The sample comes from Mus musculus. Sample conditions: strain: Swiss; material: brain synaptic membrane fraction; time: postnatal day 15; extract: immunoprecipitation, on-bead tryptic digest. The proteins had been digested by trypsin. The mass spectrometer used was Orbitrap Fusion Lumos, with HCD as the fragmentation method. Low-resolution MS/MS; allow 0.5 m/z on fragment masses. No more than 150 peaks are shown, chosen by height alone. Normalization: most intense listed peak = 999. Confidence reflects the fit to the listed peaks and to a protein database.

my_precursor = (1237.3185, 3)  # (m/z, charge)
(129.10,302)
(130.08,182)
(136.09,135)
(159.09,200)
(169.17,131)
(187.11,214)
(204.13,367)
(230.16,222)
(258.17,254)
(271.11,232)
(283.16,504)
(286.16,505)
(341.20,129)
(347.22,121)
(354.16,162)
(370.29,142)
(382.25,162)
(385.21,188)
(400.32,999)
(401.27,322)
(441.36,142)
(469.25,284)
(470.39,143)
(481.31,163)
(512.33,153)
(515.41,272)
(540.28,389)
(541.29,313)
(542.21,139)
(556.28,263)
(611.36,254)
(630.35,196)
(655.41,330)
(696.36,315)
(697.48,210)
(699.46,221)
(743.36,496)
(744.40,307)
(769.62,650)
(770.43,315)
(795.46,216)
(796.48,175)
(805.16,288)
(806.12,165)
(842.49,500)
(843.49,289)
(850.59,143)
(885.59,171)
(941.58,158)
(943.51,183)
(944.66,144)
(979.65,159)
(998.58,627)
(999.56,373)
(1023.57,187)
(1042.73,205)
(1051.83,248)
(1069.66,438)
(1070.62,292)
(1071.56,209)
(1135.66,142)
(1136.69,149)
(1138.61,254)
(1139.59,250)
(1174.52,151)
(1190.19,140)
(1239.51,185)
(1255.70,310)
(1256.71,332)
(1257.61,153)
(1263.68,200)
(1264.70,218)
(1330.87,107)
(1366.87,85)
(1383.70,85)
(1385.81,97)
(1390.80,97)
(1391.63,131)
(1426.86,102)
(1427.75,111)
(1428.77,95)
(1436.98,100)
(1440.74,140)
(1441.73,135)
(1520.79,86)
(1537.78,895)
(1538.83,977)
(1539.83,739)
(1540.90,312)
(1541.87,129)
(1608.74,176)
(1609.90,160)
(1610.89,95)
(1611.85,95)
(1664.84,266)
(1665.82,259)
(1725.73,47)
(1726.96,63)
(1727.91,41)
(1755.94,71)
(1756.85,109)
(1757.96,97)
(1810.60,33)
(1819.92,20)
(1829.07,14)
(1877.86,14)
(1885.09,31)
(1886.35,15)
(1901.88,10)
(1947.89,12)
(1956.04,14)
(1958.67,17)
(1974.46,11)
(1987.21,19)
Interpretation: VWVNGVKPGVVQYLGETQFAPGQWAGVVLDDPVGK, 99%
Matched intensity: 55%
Residues whose order the peaks leave open: V1-W2, N4-G5, K7-G9, V10-Q12, L14-Q18, P32-V33, G34-K35
Explained peaks:
- y4, 400.32
- y15 13C, 1538.83
- y15, 1537.78
- y15++, 769.62
- y10, 998.58
- b2, 286.16
- y8, 842.49
- y7, 743.36
- y11, 1069.66
- y10 13C, 999.56
- y2, 204.13
- b6, 655.41
- y4 13C, 401.27
- y12, 1255.70
- y7 13C, 744.40
- y1-H2O, 129.10
- y11 13C, 1070.62
- y8 13C, 843.49
- y16++, 805.16
- b9++, 469.25
- y5, 515.41
- b5, 556.28
- a2 or y5++, 258.17
- b19++, 1051.83
- y2-NH3, 187.11
- b19-H2O++, 1042.73
- W immonium, 159.09
- b12, 1263.68
- y6, 630.35
- b3, 385.21
- y16, 1608.74
- b4-H2O, 481.31
- y4-H2O, 382.25
- y16 13C, 1609.90
- y9, 941.58
- b11 or b21++, 1135.66
- y14, 1440.74
- y14 13C, 1441.73
- Y immonium, 136.09
- b13 13C, 1427.75
- b13, 1426.86
- y15-NH3, 1520.79
- y13, 1383.70
- y17, 1755.94